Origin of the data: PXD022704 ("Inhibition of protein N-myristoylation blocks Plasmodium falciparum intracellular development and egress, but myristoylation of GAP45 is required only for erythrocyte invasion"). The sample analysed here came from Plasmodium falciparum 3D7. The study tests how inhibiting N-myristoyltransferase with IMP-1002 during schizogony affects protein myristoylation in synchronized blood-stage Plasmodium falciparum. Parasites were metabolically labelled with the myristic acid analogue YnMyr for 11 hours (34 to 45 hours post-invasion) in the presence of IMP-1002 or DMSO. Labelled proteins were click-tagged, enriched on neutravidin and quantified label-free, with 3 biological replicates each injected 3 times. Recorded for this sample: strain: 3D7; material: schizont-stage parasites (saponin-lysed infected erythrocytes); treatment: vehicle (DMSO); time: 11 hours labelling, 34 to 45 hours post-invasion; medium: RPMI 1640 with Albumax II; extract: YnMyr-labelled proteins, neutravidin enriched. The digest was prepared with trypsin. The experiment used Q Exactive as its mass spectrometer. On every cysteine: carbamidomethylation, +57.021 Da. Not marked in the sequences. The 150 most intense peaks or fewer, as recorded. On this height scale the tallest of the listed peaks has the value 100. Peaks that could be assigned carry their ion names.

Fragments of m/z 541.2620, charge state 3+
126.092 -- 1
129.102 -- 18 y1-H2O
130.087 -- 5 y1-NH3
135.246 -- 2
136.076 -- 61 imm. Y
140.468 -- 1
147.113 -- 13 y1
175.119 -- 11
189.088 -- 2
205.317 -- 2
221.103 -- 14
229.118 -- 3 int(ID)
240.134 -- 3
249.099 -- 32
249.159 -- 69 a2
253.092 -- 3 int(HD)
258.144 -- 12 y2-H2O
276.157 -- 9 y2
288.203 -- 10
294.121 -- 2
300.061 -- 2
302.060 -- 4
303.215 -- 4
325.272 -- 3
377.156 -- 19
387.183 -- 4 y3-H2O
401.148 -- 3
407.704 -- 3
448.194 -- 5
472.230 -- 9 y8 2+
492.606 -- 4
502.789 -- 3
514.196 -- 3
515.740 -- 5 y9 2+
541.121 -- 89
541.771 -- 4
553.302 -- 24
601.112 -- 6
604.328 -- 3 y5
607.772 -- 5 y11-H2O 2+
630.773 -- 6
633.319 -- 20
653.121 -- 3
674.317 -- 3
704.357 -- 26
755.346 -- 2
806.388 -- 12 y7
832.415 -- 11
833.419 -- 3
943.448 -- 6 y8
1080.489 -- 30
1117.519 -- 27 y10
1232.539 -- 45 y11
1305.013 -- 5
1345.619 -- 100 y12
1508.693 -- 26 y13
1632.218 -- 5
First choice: LYIDSSHDSAKEEK
How sure: near certain
Mods: none; Monoisotopic mass: 1620.7631 Da; Cleavages seen: 10 of 13; Protein match: CX3CL1-binding protein 1 (CBP1, Q8I2D9); Location: 101-114; Order taken from the database: D8-S9, A10-E12